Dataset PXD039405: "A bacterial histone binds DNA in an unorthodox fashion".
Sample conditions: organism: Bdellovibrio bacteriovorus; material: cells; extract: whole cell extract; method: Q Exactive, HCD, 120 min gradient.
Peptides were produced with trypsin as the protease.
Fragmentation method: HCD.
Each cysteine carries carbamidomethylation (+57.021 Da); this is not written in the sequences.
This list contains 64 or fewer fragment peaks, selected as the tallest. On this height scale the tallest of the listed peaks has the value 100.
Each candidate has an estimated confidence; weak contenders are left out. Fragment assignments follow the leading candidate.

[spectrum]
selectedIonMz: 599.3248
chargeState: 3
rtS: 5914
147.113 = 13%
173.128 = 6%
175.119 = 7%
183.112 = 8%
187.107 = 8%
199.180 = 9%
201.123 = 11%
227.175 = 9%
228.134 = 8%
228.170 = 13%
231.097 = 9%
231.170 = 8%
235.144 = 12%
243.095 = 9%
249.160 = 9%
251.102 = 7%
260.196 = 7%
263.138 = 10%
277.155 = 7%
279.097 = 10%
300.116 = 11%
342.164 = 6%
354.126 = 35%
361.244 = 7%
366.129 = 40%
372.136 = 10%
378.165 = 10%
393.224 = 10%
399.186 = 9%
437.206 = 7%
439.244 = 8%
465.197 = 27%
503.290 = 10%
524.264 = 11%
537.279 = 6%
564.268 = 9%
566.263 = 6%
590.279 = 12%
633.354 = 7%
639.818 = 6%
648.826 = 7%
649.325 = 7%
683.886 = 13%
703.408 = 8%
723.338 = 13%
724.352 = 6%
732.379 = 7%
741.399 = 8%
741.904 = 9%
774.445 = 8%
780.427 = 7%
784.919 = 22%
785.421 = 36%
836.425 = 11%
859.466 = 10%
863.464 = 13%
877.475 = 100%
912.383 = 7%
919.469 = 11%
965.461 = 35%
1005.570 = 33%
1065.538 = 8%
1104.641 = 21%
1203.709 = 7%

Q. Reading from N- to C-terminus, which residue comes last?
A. Lysine [K].

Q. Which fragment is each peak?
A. y1 147.11 | y2 260.20 | y3 361.24 | y6 633.35 | y7 780.43 | y8 877.48 | y8++ 439.24 | y9 1005.57 | y9++ 503.29 | y10 1104.64 | y11 1203.71 | y12++ 683.89 | y13++ 741.40 | y14++ 784.92 | b3 228.13 | y8-H2O 859.47 | int(SDY) 366.13 | int(DYV) 378.17 | int(VSDY) 465.20 | y13++ isotope 741.90 | y14++ isotope 785.42

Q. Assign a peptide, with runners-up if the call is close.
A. AGVSDYVVKPFNSATLK (confidence 0.99)

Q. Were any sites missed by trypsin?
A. Missed sites: 0.

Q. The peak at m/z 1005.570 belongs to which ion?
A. The ion y9 accounts for m/z 1005.570: the last 9 residues (KPFNSATLK), charge 1+.